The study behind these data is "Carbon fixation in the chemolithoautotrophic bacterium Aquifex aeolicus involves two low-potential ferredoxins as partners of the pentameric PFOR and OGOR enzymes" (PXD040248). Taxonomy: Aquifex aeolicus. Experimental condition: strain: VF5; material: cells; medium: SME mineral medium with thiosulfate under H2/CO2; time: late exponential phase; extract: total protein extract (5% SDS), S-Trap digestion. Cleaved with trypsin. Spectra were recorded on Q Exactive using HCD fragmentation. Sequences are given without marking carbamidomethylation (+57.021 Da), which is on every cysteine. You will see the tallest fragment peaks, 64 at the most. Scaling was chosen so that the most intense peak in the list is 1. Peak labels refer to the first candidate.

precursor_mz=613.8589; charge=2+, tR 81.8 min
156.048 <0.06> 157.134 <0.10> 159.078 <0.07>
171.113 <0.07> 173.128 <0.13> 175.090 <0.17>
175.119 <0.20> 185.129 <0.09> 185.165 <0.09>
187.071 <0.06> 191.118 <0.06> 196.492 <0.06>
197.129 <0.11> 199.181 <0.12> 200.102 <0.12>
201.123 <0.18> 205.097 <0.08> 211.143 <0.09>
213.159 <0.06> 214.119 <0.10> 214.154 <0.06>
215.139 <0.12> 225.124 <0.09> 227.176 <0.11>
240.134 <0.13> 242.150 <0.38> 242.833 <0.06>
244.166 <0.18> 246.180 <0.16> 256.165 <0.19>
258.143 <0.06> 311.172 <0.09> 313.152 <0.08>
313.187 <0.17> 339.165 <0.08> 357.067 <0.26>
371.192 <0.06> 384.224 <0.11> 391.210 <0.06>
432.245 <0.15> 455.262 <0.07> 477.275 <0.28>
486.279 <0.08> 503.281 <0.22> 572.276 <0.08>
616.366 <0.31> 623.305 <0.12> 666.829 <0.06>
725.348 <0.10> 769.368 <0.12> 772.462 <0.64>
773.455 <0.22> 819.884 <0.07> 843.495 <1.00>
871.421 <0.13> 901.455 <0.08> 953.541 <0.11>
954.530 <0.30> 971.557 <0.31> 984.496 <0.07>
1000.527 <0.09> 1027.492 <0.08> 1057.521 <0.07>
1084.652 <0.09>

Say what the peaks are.
246.180 y2; 432.245 y4; 503.281 y5; 616.366 y6; 772.462 y8; 843.495 y9; 971.557 y10; 486.279 y10++; 256.165 b3; 384.224 b4; 455.262 b5; 953.541 y10-H2O; 954.530 y10-NH3; 477.275 y10-H2O++; 157.134 int. AI-CO; 159.078 int. GE-CO; 185.129 int. AI; 185.165 int. VL-CO; 187.071 int. GE; 200.102 int. QA; 213.159 int. VL; 214.154 int. IQ-CO; 242.150 int. IQ; 313.187 int. AIQ; 371.192 int. LAGE

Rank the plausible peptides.
AAIQAGVLAGEVK
Estimated probability: 0.99